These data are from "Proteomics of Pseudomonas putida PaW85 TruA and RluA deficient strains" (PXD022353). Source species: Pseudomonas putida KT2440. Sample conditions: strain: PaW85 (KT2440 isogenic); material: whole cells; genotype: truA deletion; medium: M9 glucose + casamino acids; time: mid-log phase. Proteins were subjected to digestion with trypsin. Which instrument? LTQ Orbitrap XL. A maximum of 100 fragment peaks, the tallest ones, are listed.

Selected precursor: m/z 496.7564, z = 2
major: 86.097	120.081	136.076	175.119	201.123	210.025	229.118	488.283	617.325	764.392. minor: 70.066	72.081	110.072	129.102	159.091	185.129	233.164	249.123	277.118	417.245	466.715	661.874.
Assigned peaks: 175.119 y1, 417.245 y3, 488.283 y4, 617.325 y5, 764.392 y6, 229.118 b2, 201.123 a2, 185.129 int AI, 249.123 int FE-CO, 277.118 int FE, 86.097 imm L/I, 120.081 imm F
First choice: DLFEAIER
Certainty: 99%
Could also be: nothing close
Chemical formula: C44H69N11O15
Precursor mass error: +0.8 ppm
Backbone bonds with an ion: 5 of 7
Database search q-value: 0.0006
Residues the ladder does not order: D1-L2, I6-E7